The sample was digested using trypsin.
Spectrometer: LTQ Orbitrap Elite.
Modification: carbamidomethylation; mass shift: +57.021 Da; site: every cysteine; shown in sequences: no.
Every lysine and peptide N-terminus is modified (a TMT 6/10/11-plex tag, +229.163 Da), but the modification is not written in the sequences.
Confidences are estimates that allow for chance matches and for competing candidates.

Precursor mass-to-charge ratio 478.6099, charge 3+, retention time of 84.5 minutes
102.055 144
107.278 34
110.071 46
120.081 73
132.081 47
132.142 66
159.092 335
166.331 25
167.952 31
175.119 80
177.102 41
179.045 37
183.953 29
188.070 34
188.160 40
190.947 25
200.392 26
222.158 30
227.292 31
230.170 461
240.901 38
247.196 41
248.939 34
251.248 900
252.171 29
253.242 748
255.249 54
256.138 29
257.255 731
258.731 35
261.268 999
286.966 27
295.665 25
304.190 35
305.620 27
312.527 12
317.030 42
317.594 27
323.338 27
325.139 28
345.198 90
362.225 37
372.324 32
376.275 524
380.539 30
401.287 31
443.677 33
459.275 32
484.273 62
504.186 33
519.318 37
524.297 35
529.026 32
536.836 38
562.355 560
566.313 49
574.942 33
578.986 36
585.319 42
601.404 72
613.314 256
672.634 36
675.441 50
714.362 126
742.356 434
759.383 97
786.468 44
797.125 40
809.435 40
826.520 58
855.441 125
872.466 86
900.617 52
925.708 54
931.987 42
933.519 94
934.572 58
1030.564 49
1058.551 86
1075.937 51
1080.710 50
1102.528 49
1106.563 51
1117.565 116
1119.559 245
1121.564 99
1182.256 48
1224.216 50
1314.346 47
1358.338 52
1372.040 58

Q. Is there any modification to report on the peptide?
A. None to report.

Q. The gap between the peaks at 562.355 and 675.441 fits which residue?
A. Spacing 113.086 -> leucine or isoleucine (L/I), residue mass 113.084.

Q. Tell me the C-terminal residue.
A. Residue: lysine (K).

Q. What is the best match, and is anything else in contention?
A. DREELWK (confidence 95%)

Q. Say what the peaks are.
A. [(102.055, "imm E"), (159.092, "imm W"), (230.170, "intact tag"), (345.198, "b(1)"), (376.275, "y(1)"), (484.273, "b(2)-NH3"), (562.355, "y(2)"), (613.314, "b(3)-NH3"), (675.441, "y(3)"), (742.356, "b(4)-NH3"), (759.383, "b(4)"), (786.468, "y(4)-H2O"), (855.441, "b(5)-NH3"), (872.466, "b(5)"), (933.519, "y(5)"), (1058.551, "b(6)")]

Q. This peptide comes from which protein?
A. Serine/threonine-protein phosphatase 2A regulatory subunit B (MGAL_10B090724, A0A8B6ER58), residues 84 to 90.

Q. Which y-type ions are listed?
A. y1, y2, y3 and y5.

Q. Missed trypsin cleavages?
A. 1 missed, following R2.

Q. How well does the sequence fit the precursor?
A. From the calculated m/z, 478.6099, an error of -0.1 ppm follows.